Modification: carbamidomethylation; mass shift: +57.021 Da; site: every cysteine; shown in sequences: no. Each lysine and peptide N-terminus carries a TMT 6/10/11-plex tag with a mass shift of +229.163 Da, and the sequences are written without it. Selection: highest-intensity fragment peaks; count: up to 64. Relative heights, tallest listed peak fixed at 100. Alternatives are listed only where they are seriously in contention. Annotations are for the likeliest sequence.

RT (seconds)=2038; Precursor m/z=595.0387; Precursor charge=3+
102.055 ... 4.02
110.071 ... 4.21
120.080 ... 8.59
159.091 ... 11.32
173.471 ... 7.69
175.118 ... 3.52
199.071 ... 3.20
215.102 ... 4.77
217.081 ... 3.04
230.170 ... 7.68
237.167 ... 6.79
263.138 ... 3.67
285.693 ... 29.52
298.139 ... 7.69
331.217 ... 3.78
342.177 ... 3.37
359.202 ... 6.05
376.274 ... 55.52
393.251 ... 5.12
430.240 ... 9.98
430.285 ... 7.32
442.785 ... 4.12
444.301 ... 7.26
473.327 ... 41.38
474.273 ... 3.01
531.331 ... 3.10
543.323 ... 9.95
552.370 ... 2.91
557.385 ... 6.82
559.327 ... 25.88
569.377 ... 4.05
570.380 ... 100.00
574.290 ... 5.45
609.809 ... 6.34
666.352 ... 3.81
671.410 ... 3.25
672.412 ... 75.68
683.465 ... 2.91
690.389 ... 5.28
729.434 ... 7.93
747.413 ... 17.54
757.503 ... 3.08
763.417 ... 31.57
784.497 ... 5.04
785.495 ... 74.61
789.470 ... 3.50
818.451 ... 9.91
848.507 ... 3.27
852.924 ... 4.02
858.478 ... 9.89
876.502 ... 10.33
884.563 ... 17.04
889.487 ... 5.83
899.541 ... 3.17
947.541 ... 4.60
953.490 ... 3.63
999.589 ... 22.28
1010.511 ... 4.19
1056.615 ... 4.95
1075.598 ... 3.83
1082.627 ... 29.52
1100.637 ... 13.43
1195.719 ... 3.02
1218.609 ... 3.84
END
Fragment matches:
  376.274 y1 +K
  473.327 y2 +P
  237.167 y2++
  570.380 y3 +P
  285.693 y3++
  683.465 y4 +L
  899.541 y6 +DT
  331.217 b1 +T
  444.301 b2 +L
  557.385 b3 +L
  672.412 b4 +D
  785.495 b5 +I
  884.563 b6 +V
  999.589 b7 +D
  1100.637 b8 +T
  552.370 y3-H2O
  1082.627 b8-H2O
  1195.719 b9-H2O
  757.503 a5
  199.071 int(DT-H2O)
  215.102 int(VD)
  217.081 int(DT)
  230.170 tag ion
Leading candidate: TLLDIVDTLPPK, 99%
Modifications: only the fixed ones
Elemental formula: C77[13C]8H145N15[15N]2O23
Calculated mass: 1782.0908 Da
Error: +1.9 ppm
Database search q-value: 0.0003
Source protein: Uncharacterized protein (CTHT_0034830, G0S6G4)
Taxon: Chaetomium thermophilum
Neutral mass: 1782.094 Da
Order not fixed by the main ion series: none

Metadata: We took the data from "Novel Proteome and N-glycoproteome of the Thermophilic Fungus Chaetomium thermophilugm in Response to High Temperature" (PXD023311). The sample analysed here came from Thermochaetoides thermophila. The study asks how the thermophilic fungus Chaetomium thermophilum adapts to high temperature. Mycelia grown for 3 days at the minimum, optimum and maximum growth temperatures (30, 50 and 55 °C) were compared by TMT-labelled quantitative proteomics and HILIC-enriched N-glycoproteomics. The sample: strain: CGMCC 3.17990; material: mycelium; medium: CCM medium; time: 3 days growth; temperature: 30, 50 and 55 °C mixed in one TMT set; fraction: 12. Enzyme used for proteolysis: trypsin. The peptide ions were fragmented by HCD; the mass spectrometer was Q Exactive Plus.